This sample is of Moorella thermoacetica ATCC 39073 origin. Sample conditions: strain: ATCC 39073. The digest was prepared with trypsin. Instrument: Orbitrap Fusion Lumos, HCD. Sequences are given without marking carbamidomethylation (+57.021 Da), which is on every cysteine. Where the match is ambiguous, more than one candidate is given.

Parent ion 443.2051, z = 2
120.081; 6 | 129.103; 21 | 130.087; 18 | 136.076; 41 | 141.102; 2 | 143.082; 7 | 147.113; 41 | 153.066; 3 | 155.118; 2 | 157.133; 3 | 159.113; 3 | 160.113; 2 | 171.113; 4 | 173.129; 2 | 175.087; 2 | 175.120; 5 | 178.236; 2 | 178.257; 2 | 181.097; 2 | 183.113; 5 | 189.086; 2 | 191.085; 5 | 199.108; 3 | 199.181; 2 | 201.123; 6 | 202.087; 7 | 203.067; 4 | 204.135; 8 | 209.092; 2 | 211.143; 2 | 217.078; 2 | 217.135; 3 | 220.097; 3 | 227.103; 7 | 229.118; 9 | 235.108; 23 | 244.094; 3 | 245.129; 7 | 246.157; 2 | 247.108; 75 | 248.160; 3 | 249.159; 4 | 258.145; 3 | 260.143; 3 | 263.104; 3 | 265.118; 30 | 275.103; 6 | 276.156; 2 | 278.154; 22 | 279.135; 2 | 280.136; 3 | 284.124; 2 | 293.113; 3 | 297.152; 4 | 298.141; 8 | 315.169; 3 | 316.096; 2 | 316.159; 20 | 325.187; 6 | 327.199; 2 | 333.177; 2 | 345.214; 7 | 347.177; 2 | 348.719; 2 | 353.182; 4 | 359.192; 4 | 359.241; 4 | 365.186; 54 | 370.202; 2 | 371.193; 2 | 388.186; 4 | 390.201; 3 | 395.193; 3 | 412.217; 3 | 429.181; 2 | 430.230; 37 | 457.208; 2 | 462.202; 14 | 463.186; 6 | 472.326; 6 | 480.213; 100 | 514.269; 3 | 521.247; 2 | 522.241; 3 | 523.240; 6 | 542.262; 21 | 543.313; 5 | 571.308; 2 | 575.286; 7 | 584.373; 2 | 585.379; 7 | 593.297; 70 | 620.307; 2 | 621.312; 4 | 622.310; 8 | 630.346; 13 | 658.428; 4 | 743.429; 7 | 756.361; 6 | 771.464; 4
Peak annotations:
m/z 147.113: y(1)
m/z 278.154: y(2)
m/z 365.186: y(3)
m/z 480.213: y(4)
m/z 593.297: y(5)
m/z 297.152: y(5) 2+
m/z 756.361: y(6)
m/z 293.113: b(2)
m/z 129.103: y(1)-H2O
m/z 130.087: y(1)-NH3
m/z 260.143: y(2)-H2O
m/z 347.177: y(3)-H2O
m/z 462.202: y(4)-H2O
m/z 463.186: y(4)-NH3
m/z 575.286: y(5)-H2O
m/z 275.103: b(2)-H2O
m/z 388.186: b(3)-H2O
m/z 265.118: a(2)
m/z 201.123: internal-LD-CO
m/z 203.067: internal-DS
m/z 229.118: internal-LD
m/z 136.076: imm. Y
Shortlist:
1. EYLDSMK, probability 98%
Modified residues: none | Chemical formula: C38H60N8O14S | Precursor error: +0.8 ppm | Explained intensity: 52% | Cleavages seen: 6 of 6 | Observed mass: 884.396 Da